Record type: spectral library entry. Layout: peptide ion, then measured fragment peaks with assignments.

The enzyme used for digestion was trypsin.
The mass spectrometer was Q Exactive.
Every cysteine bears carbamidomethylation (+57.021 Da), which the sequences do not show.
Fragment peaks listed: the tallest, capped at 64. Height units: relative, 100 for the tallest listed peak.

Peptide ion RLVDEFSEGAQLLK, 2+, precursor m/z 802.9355
101.070;39 imm Q
102.055;7 imm E
105.066;7
110.071;13
120.081;38 imm F
126.053;6
129.066;6 GA internal
129.102;44 y1-H2O
130.086;35 y1-NH3
136.076;15
138.055;29
141.103;6
144.065;6
144.478;6
147.112;50 y1
175.118;27
195.275;6
197.129;6
199.181;7
201.124;7
216.097;11
232.694;6
240.136;7
257.124;10 GAQ internal
260.198;14 y2
274.100;8 SEG internal
373.279;10 y3
484.287;24 b4
508.253;8
517.249;36 b9++
586.226;9
613.328;13 b5
685.840;8
701.360;73
760.401;13 b6
976.464;14 b8
1033.487;49 b9
1104.519;48 b10
1204.573;17
1205.609;14
1232.589;100 b11
1317.652;28 y12-H2O
1345.668;20 b12
1346.698;15
1604.849;93 precursor
How sure: 99%

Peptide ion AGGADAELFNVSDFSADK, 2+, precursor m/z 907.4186
129.066;2 b2
141.066;3
171.113;6
172.072;3
175.119;3
181.098;11
186.087;5 b3
199.108;8
212.103;3
229.130;3 a4
244.093;2
252.098;4
257.125;3 b4
262.140;3 y2
280.166;10
298.177;4
301.115;7
325.152;2
335.136;6
352.162;15
353.146;6
354.141;4 b5-H2O
370.173;3
372.151;5 b5
406.209;3
420.209;9 y4
427.220;15
434.204;6
451.230;8
452.211;5
489.279;49
526.291;4
554.222;2 b7-H2O
563.247;4
567.279;14 y5
572.233;5 b7
581.259;4
598.285;3
604.304;6
641.315;9
651.286;4
682.306;5 y6
691.338;29
740.384;3
769.336;19 y7
804.422;37
868.405;7 y8
903.491;49
982.449;15 y9
1002.559;41
1117.586;70
1129.520;26 y10
1216.656;58
1242.604;15 y11
1327.693;7
1328.683;7
1345.698;100
1371.640;8 y12
1442.676;3 y13
1444.768;34
1545.809;13
1557.711;2 y14
1563.567;5
1642.862;5
How sure: 99%

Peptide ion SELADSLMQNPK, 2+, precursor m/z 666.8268
102.056;5 imm E
110.072;6
120.081;4
126.055;5
129.102;9 y1-H2O
130.086;3 y1-NH3
136.076;18
147.113;9 y1
154.050;7
157.134;14 LA-CO internal
158.093;5
159.113;4
171.077;7
173.129;3 SL-CO internal
175.119;8
185.129;12 LA internal
185.165;15
186.088;5
189.087;40 a2
199.181;3
199.624;6
201.124;6 SL internal
213.160;11
217.082;100 b2
226.155;5 y2-H2O
244.166;24 y2
260.107;6 MQ internal
298.140;5 DSL-H2O internal
300.155;8 LAD internal
312.156;4 b3-H2O
316.151;7 DSL internal
330.166;30 b3
341.182;12 y3-NH3
358.209;23 y3
359.028;18
369.178;4
374.150;5 MQN internal
385.188;8
387.187;6 LADS internal
447.190;4 DSLM internal
451.231;6
452.215;7
468.257;5 y4-H2O
469.239;8 y4-NH3
485.210;6
486.268;13 y4
600.281;3 y5-NH3
617.308;36 y5
705.407;6
730.392;17 y6
760.343;5
776.442;9
817.424;39 y7
861.406;9
869.429;9
873.433;4
915.430;3 y8-NH3
932.453;60 y8
936.468;4
1003.487;49 y9
1025.475;3
1049.552;12
1116.568;21 y10
1129.560;6
How sure: 99%